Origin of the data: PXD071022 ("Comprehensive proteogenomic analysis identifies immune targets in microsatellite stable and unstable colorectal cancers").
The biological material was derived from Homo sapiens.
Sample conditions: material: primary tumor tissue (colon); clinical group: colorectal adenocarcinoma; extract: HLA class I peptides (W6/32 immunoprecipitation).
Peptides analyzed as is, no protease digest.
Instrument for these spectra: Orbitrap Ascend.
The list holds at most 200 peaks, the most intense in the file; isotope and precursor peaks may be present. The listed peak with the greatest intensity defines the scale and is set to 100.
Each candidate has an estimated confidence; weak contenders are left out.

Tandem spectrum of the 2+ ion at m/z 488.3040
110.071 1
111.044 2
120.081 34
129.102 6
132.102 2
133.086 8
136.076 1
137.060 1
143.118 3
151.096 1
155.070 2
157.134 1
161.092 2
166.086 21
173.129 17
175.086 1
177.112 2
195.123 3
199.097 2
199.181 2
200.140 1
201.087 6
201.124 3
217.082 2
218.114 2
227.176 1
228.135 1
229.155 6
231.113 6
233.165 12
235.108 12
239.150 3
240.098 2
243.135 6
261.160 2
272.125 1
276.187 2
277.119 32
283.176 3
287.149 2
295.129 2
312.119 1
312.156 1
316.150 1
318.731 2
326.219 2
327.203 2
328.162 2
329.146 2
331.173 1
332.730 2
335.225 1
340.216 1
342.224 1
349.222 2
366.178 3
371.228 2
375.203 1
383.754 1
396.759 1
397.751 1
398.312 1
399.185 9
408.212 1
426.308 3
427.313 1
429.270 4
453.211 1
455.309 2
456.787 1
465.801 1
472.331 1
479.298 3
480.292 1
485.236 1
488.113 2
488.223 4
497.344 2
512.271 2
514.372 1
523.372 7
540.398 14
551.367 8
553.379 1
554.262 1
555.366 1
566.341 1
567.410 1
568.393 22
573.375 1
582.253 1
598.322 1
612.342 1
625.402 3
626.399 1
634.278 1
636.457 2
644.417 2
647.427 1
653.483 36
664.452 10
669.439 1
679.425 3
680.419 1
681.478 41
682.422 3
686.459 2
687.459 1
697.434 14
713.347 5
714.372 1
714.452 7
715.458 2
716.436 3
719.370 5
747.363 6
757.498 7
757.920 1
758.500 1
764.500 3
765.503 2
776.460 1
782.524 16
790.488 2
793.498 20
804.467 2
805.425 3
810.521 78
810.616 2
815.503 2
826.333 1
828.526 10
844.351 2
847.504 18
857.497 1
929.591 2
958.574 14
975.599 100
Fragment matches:
imm. F 120.081
y(1) 166.086
b(5)-NH3 2+ 276.187
y(2)-H2O 277.119
y(2) 295.129
b(6)-NH3 2+ 332.730
b(3) 342.224
b(7)-H2O 2+ 396.759
y(3) 408.212
a(4) 427.313
b(4) 455.309
precursor-H2O 2+ 479.298
a(5) 540.398
b(5)-NH3 551.367
b(5) 568.393
a(6) 653.483
b(6)-NH3 664.452
b(6) 681.478
a(7) 782.524
y(6) 790.488
b(7)-NH3 793.498
b(7) 810.521
y(7) 847.504
precursor 975.599
Match: KGRLIIEF
Est. probability: 0.99
Protein match: DnaJ homolog subfamily A member 1 (DNAJA1, P31689); Location: 317-324; Measured neutral mass: 974.593 Da; Stretches of unproven order: none